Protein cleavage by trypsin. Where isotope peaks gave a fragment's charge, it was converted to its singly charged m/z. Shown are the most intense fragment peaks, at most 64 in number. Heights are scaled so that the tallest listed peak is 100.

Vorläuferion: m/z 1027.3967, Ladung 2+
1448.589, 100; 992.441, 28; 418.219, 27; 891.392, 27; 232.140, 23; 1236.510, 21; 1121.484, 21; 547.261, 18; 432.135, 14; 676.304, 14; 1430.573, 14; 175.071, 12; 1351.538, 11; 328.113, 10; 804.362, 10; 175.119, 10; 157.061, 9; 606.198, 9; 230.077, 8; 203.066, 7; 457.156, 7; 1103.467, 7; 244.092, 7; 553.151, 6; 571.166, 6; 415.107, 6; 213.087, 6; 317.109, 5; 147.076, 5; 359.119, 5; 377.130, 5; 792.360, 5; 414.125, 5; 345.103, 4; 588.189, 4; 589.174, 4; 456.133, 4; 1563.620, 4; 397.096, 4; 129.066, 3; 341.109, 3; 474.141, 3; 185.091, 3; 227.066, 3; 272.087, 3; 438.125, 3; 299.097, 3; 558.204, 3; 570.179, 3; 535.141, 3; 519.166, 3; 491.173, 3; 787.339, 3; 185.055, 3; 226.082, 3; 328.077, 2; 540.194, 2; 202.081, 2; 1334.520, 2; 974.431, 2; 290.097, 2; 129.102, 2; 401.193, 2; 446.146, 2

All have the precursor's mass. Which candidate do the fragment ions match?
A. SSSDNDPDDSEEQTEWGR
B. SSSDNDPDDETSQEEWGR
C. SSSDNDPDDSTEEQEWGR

Answer: B
Per candidate, the matched b and y ions number 13 for A, 17 for B and 14 for C.

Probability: 99%
Peaks accounted for: {"1448.59": "y_12", "992.44": "y_8", "418.22": "y_3", "891.39": "y_7", "232.14": "y_2", "1236.51": "y_10", "1121.48": "y_9", "547.26": "y_4", "432.14": "int. SDND", "676.30": "y_5", "1430.57": "y_12-H2O", "175.07": "b_2", "1351.54": "y_11", "328.11": "int. DPD", "804.36": "y_6", "175.12": "y_1", "157.06": "b_2-H2O", "606.20": "b_6", "230.08": "int. DN", "203.07": "int. SD", "457.16": "int. PDDE", "1103.47": "y_9-H2O", "244.09": "b_3-H2O", "213.09": "int. DP", "317.11": "int. SDN", "147.08": "a_2", "359.12": "b_4-H2O", "377.13": "b_4", "345.10": "int. DND", "588.19": "b_6-H2O", "589.17": "b_6-NH3", "1563.62": "y_13", "474.14": "b_5-NH3", "185.09": "int. DP-CO", "272.09": "int. SSD-H2O", "299.10": "int. SDN-H2O", "558.20": "int. PDDET", "491.17": "b_5", "787.34": "y_6-NH3", "185.06": "int. SD-H2O", "202.08": "int. DN-CO", "1334.52": "y_11-NH3", "974.43": "y_8-H2O", "290.10": "int. SSD", "401.19": "y_3-NH3"}